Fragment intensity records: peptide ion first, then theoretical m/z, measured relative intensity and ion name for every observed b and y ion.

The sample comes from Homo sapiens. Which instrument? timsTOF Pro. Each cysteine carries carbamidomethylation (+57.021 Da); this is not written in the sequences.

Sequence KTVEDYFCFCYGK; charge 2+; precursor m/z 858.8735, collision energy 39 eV
(204.134; 100.00) = y2, (230.150; 64.16) = b2, (329.218; 58.35) = b3, (367.198; 60.84) = y3, (458.261; 86.67) = b4, (527.228; 95.02) = y4, (573.288; 74.17) = b5, (674.297; 26.66) = y5,
(736.351; 55.81) = b6, (834.327; 52.49) = y6, (883.420; 20.84) = b7, (981.396; 16.66) = y7, (1043.450; 50.00) = b8, (1144.459; 35.84) = y8, (1190.519; 47.51) = b9, (1259.486; 49.17) = y9,
(1388.529; 17.50) = y10, (1487.597; 9.17) = y11, (1570.634; 19.17) = b12

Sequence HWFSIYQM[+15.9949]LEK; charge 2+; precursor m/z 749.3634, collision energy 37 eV
(276.155; 62.65) = y2, (324.146; 100.00) = b2, (471.214; 50.54) = b3, (536.275; 61.52) = y4, (558.246; 56.05) = b4, (664.333; 73.63) = y5, (671.330; 58.25) = b5, (827.397; 56.05) = y6,
(834.393; 87.89) = b6, (940.481; 21.97) = y7, (962.452; 48.34) = b7, (1027.513; 57.13) = y8, (1174.581; 68.12) = y9, (1222.571; 30.76) = b9, (1351.614; 10.99) = b10

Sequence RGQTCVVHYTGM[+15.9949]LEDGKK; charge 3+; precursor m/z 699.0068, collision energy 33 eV
(332.229; 66.85) = y3, (401.205; 22.63) = b7 2+, (447.256; 5.26) = y4, (469.735; 77.88) = b8 2+, (497.747; 51.56) = y9 2+, (551.267; 28.42) = b9 2+, (576.299; 32.64) = y5, (579.279; 48.95) = y10 2+,
(601.790; 40.53) = b10 2+, (603.267; 24.73) = b5, (630.301; 100.00) = b11 2+, (647.808; 36.84) = y11 2+, (689.383; 38.43) = y6, (697.343; 23.68) = y12 2+, (702.335; 45.80) = b6, (703.819; 13.68) = b12 2+,
(760.361; 27.37) = b13 2+, (801.404; 53.66) = b7, (824.882; 20.53) = b14 2+, (836.418; 34.74) = y7, (882.396; 48.41) = b15 2+, (893.440; 32.64) = y8, (910.906; 23.68) = b16 2+, (938.463; 38.43) = b8,
(974.954; 13.16) = b17 2+, (994.487; 48.41) = y9, (1157.551; 31.57) = y10

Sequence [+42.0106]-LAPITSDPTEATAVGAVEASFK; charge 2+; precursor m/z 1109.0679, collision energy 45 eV
(227.139; 76.66) = b2, (294.181; 26.66) = y2, (324.192; 62.50) = b3, (381.213; 74.17) = y3, (437.276; 46.66) = b4, (452.250; 66.65) = y4, (538.324; 62.50) = b5, (581.293; 100.00) = y5,
(625.356; 69.19) = b6, (680.361; 25.00) = y6, (740.383; 60.84) = b7, (751.398; 20.00) = y7, (808.420; 57.52) = y8, (837.435; 20.84) = b8, (907.488; 63.33) = y9, (938.483; 73.34) = b9,
(978.525; 8.33) = y10, (1067.526; 48.34) = b10, (1079.573; 27.49) = y11, (1138.563; 22.50) = b11, (1150.610; 43.33) = y12, (1239.610; 40.84) = b12, (1279.653; 33.33) = y13, (1409.716; 60.84) = b14,
(1477.753; 20.00) = y15, (1537.774; 19.17) = b16, (1592.780; 30.83) = y16, (1679.812; 20.00) = y17

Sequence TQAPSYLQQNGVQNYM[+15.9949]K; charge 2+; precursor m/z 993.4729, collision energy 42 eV
(230.114; 50.54) = b2, (301.151; 89.01) = b3, (457.212; 46.14) = y3, (485.235; 71.44) = b5, (571.254; 54.93) = y4, (648.299; 52.73) = b6, (699.313; 25.27) = y5, (761.383; 25.27) = b7,
(798.381; 100.00) = y6, (855.403; 35.16) = y7, (969.446; 34.06) = y8, (1017.500; 39.55) = b9, (1131.543; 62.65) = b10, (1225.563; 50.54) = y10

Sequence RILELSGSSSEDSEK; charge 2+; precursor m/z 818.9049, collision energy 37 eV
(276.155; 57.13) = y2, (363.187; 69.82) = y3, (478.214; 47.61) = y4, (512.319; 41.26) = b4, (607.257; 20.63) = y5, (625.403; 34.13) = b5, (694.289; 17.46) = y6, (712.435; 15.87) = b6,
(769.457; 100.00) = b7, (781.321; 23.80) = y7, (925.375; 38.89) = y9, (943.521; 43.65) = b9, (1012.407; 59.52) = y10, (1030.553; 9.52) = b10, (1159.595; 8.73) = b11, (1274.622; 34.13) = b12,
(1361.654; 27.78) = b13, (1490.697; 33.33) = b14

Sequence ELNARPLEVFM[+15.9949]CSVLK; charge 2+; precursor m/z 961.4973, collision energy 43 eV
(260.197; 100.00) = y2, (357.177; 10.99) = b3, (359.265; 61.52) = y3, (584.315; 57.13) = b5, (606.328; 89.01) = y5, (753.363; 10.99) = y6, (794.452; 40.65) = b7, (900.432; 25.27) = y7,
(999.500; 72.51) = y8, (1022.563; 10.99) = b9, (1169.631; 10.99) = b10, (1338.680; 42.85) = y11

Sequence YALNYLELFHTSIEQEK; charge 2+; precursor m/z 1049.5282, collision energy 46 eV
(235.108; 29.42) = b2, (348.192; 28.25) = b3, (404.214; 81.15) = y3, (462.235; 62.35) = b4, (533.257; 51.76) = y4, (625.298; 95.31) = b5, (646.341; 49.41) = y5, (733.373; 76.46) = y6,
(738.382; 50.59) = b6, (834.420; 100.00) = y7, (867.425; 85.89) = b7, (971.479; 43.53) = y8, (980.509; 64.70) = b8, (1118.548; 56.49) = y9, (1127.577; 48.24) = b9, (1231.632; 48.24) = y10,
(1264.636; 71.78) = b10, (1360.674; 23.54) = y11, (1365.684; 31.76) = b11, (1473.758; 64.70) = y12

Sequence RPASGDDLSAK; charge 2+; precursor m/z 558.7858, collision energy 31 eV
(254.161; 83.79) = b2, (584.279; 100.00) = b6, (699.306; 29.52) = b7, (792.373; 76.17) = y8, (812.390; 9.52) = b8, (899.422; 60.94) = b9, (960.463; 22.85) = y10, (970.459; 9.52) = b10

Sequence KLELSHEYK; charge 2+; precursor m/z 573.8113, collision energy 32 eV
(310.176; 42.60) = y2, (371.229; 43.48) = b3, (439.219; 39.14) = y3, (484.313; 44.34) = b4, (571.345; 82.62) = b5, (576.278; 76.51) = y4, (663.310; 100.00) = y5, (708.404; 41.75) = b6,
(776.394; 72.17) = y6, (837.446; 47.83) = b7, (905.436; 23.47) = y7, (1000.510; 42.60) = b8, (1018.520; 32.18) = y8

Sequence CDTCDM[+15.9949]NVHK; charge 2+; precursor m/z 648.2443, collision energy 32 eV
(276.065; 44.80) = b2, (284.172; 61.47) = y2, (377.113; 100.00) = b3, (644.318; 43.75) = y5, (652.170; 39.58) = b5, (759.345; 67.72) = y6, (1020.424; 11.46) = y8

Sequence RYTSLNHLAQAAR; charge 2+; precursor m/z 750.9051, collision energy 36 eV
(508.251; 100.00) = b4, (621.336; 43.12) = b5, (629.373; 96.53) = y6, (735.378; 79.30) = b6, (766.432; 70.70) = y7, (872.437; 36.21) = b7, (1080.591; 17.24) = y10, (1181.639; 24.13) = y11,
(1326.691; 98.29) = b12

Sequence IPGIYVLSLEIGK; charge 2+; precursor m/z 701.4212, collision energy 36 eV
(204.134; 29.52) = y2, (211.144; 18.51) = b2, (268.166; 100.00) = b3, (317.218; 84.13) = y3, (381.250; 35.25) = b4, (446.261; 27.32) = y4, (544.313; 19.38) = b5, (559.345; 81.49) = y5,
(643.381; 59.47) = b6, (646.377; 76.22) = y6, (756.465; 22.02) = b7, (759.461; 55.96) = y7, (843.497; 22.02) = b8, (858.529; 44.48) = y8, (956.582; 12.78) = b9, (1021.593; 58.15) = y9,
(1085.624; 20.70) = b10, (1134.677; 5.29) = y10, (1191.698; 4.41) = y11, (1288.751; 13.22) = y12

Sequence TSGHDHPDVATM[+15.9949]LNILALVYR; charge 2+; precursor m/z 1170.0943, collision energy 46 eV
(498.194; 58.01) = b5, (550.335; 58.01) = y4, (635.253; 52.00) = b6, (734.456; 66.02) = y6, (946.401; 20.00) = b9, (961.583; 98.00) = y8, (1017.438; 98.00) = b10, (1074.667; 100.00) = y9,
(1118.486; 20.00) = b11